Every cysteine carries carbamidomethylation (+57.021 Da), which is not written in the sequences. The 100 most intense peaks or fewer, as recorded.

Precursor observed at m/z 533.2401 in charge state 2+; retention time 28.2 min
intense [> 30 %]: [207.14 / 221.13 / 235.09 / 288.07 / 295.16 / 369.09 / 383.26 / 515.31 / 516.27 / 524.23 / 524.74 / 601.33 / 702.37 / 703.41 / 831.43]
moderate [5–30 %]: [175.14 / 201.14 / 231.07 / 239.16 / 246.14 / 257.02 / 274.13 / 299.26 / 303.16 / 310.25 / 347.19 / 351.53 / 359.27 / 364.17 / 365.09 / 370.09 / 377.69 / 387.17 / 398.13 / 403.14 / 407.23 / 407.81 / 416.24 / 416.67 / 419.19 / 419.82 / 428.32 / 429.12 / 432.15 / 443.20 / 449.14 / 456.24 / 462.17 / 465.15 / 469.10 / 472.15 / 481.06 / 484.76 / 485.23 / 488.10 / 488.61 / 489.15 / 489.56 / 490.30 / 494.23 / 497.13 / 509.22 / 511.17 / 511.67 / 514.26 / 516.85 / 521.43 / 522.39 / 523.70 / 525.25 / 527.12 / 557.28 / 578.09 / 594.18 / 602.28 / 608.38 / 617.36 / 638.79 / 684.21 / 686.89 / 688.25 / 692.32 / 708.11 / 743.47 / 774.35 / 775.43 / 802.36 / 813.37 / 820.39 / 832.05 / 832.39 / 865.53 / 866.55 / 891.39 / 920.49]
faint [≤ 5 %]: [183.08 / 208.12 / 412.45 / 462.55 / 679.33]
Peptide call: SFETSMHAR
ID confidence: high
Formula: C44H68N14O15S
Error: -5.0 ppm
Matched intensity: 39%
Bonds covered: 7 of 8
Protein: formate--tetrahydrofolate ligase (AB1Y20_009274, A0AB34K080)
Position in protein: 215-223
Neutral mass: 1064.466 Da
Residues the ladder does not order: S1-F2
Peak assignments:
175.14  y1
207.14  a2
235.09  b2
246.14  y2
364.17  b3
365.09  b3 isotope
383.26  y3
416.24  y7++
465.15  b4
514.26  y4
524.23  prec-H2O++
601.33  y5
602.28  y5 isotope
702.37  y6
703.41  y6 isotope
802.36  b7-H2O
813.37  y7-H2O
820.39  b7
831.43  y7
891.39  b8

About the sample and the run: Sample organism: Prymnesium parvum. Recorded for this sample: strain: 12B1; material: lyophilized cell pellet; extract: tryptic peptides (urea/SDS lysate). Protease for the digest: trypsin. Spectra were recorded on Orbitrap Fusion using CID fragmentation. Low-resolution MS/MS; allow 0.5 m/z on fragment masses.